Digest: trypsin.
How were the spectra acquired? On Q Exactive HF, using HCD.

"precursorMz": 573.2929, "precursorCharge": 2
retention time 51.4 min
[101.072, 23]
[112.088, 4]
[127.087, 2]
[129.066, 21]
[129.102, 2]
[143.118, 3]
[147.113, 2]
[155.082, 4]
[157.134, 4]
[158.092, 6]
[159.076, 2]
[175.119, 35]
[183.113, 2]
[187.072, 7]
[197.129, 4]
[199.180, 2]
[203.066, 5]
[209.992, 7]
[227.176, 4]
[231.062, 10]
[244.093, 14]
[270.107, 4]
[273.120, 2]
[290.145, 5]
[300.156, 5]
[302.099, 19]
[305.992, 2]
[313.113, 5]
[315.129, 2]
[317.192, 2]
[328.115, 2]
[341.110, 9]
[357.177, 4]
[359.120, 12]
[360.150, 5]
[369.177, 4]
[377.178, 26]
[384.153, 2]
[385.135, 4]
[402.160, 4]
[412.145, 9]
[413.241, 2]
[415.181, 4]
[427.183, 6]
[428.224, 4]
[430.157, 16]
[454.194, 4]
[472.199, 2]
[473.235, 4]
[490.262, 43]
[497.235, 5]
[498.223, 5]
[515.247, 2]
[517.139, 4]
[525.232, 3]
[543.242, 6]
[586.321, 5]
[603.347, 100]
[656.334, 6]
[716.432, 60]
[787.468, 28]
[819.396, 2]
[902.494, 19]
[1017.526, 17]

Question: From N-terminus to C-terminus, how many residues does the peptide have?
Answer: The peptide is 11 residues long.

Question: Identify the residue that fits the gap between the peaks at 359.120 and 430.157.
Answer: The match is alanine (A): gap 71.037, residue mass 71.037.

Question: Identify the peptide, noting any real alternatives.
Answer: GADDAILLSDR (confidence 99%)

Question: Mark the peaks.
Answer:
175.119,y1+
290.145,y2+
377.178,y3+
490.262,y4+
603.347,y5+
716.432,y6+
787.468,y7+
902.494,y8+
1017.526,y9+
129.066,b2+
244.093,b3+
359.120,b4+
430.157,b5+
543.242,b6+
158.092,y1-NH3+
273.120,y2-NH3+
360.150,y3-NH3+
473.235,y4-NH3+
586.321,y5-NH3+
341.110,b4-H2O+
412.145,b5-H2O+
525.232,b6-H2O+
101.072,a2+
402.160,a5+
515.247,a6+
159.076,internal AD-CO
187.072,internal AD
199.180,internal IL-CO
203.066,internal SD
227.176,internal IL
231.062,internal DD
300.156,internal DAI
302.099,internal ADD
413.241,internal DAIL
415.181,internal DDAI
112.088,imm. R-NH3

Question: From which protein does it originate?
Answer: Electron transfer flavoprotein small subunit (etfB1, Q188I4), residues 78 to 88.

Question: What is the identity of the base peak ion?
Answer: The ion y5+ accounts for m/z 603.347: the last 5 residues (LLSDR), charge 1+.

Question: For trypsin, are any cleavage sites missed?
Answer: Missed cleavages: none.